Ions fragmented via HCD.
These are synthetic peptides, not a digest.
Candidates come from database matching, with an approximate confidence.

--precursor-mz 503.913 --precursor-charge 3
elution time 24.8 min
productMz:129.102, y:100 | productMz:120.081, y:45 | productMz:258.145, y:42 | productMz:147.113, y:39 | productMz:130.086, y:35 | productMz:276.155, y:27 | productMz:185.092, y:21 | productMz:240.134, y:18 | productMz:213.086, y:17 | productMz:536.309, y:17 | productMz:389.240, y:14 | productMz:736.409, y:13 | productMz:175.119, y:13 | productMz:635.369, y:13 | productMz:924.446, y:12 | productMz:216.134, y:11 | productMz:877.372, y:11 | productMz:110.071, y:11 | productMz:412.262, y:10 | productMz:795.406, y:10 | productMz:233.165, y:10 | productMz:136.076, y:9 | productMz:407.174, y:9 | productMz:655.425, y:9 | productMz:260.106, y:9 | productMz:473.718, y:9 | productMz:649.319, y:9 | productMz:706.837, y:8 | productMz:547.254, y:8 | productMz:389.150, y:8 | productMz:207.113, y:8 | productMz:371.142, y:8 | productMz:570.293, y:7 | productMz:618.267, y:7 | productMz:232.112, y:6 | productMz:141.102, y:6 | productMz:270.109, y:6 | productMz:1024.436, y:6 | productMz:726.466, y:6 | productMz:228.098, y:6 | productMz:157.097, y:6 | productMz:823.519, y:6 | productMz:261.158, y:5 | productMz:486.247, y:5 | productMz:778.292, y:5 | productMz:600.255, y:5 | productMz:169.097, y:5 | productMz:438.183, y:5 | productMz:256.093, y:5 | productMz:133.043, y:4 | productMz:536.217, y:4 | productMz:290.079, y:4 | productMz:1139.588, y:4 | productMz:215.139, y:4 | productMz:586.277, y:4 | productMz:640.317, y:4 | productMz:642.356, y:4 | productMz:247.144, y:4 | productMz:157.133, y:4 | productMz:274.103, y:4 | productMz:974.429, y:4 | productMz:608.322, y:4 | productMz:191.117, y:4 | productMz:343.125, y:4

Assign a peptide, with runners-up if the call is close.
#1 PDGTSKEC[Carbamidomethyl]VFIEK (0.99)

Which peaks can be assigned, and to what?
imm(F) 120.08; y_1-H2O 129.10; y_1-NH3 130.09; imm(C(cam)) 133.04; y_1 147.11; a_2 185.09; b_2 213.09; int(SK) 216.13; int(C[Carbamidomethyl]V-CO) 232.11; int(FI-CO) 233.17; int(VF) 247.14; int(DGT-H2O) 256.09; y_2-H2O 258.15; int(C[Carbamidomethyl]V) 260.11; int(FI) 261.16; b_3 270.11; int(DGT) 274.10; y_2 276.16; int(EC[Carbamidomethyl]) 290.08; int(EC[Carbamidomethyl]V) 389.15; y_3 389.24; int(C[Carbamidomethyl]VF) 407.17; b_8++ 438.18; int(EC[Carbamidomethyl]VF) 536.22; y_4 536.31; y_9++ 570.29; b_6 586.28; y_5 635.37; y_11-H2O++ 640.32; y_11++ 649.32; y_12++ 706.84; y_6 795.41; y_7 924.45; b_9 974.43; y_9 1139.59

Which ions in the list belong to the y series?
y1, y2, y3, y4, y5, y6, y7, y9, y11 and y12.

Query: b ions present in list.
b2, b3, b6, b8 and b9.

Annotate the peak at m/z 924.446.
The m/z 924.446 peak is y_7, meaning the last 7 residues (ECVFIEK), charge 1+.